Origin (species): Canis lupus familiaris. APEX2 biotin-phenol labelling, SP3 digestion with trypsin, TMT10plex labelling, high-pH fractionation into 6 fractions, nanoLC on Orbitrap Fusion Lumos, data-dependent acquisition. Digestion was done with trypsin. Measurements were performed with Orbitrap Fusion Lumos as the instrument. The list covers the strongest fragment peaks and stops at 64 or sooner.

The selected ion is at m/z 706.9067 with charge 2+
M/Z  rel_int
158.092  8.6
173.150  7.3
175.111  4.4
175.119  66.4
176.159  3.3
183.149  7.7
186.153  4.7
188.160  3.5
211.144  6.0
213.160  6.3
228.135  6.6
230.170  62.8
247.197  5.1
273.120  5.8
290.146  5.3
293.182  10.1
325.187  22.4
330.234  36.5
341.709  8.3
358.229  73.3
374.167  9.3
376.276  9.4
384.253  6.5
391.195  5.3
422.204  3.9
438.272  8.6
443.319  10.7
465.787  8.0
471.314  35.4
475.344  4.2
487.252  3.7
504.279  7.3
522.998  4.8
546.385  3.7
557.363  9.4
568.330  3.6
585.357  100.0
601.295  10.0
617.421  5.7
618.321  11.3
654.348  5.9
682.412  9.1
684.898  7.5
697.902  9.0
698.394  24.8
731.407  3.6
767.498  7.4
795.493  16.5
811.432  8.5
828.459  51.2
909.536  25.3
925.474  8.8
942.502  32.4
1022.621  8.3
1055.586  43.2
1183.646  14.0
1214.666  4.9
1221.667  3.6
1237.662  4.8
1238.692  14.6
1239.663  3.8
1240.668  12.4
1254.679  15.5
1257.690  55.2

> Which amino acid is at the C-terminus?
R, that is, arginine.

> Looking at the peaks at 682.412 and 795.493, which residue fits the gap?
Peak-to-peak difference 113.081; matches leucine or isoleucine (L/I), residue mass 113.084.

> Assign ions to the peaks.
175.119	y1
290.146	y2
391.195	y3
504.279	y4
618.321	y5
731.407	y6
828.459	y7
942.502	y8
1055.586	y9
358.229	b1
471.314	b2
585.357	b3
682.412	b4
795.493	b5
909.536	b6
1022.621	b7
1238.692	b9
158.092	y1-NH3
273.120	y2-NH3
374.167	y3-NH3
487.252	y4-NH3
601.295	y5-NH3
811.432	y7-NH3
925.474	y8-NH3
568.330	b3-NH3
1221.667	b9-NH3
330.234	a1
443.319	a2
557.363	a3
767.498	a5
697.902	parent-H2O++
698.394	parent-NH3++
183.149	internal PI-CO
211.144	internal PI
228.135	internal LN
325.187	internal LNP
438.272	internal LNPI
654.348	internal PINLTD
230.170	intact tag

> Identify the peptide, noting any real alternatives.
(tmt)-QLNPINLTDR [very high]

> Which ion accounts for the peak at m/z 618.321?
The ion y5 accounts for m/z 618.321: the last 5 residues (NLTDR), charge 1+.

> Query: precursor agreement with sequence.
The theoretical value, m/z 706.9066, yields a relative error of +0.2 ppm.

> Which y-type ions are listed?
y1, y2, y3, y4, y5, y6, y7, y8 and y9.